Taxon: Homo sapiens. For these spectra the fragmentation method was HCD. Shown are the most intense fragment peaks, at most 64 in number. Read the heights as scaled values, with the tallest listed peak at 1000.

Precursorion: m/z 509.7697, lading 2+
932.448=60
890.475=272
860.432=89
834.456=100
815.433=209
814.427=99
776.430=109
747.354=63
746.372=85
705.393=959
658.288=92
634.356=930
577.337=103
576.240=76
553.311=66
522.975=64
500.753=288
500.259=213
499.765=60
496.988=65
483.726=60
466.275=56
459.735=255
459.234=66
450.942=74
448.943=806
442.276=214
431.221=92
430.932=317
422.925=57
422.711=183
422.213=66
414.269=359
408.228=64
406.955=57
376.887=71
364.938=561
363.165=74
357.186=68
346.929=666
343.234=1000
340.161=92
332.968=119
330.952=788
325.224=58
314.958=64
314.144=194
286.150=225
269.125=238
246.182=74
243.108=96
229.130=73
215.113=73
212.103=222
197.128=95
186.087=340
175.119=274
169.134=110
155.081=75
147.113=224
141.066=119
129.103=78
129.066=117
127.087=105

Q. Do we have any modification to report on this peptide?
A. No reportable modification.

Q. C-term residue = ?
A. Residue: lysine (K).

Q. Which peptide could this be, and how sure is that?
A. GAGGAAGYAPVK
Confidence: 0.99

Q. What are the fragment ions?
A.
147.11	y1
246.18	y2
343.23	y3
414.27	y4
577.34	y5
634.36	y6
705.39	y7
776.43	y8
890.48	y10
129.07	b2
186.09	b3
243.11	b4
314.14	b5
129.10	y1-H2O
325.22	y3-H2O
215.11	a4
286.15	a5
363.17	internal AAGY

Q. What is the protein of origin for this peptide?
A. Collagen alpha-2(VIII) chain (COL8A2, P25067), residues 31 to 42.

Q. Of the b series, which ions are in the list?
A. b2, b3, b4 and b5.

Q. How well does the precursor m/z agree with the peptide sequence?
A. From the calculated m/z, 509.7694, an error of +0.5 ppm follows.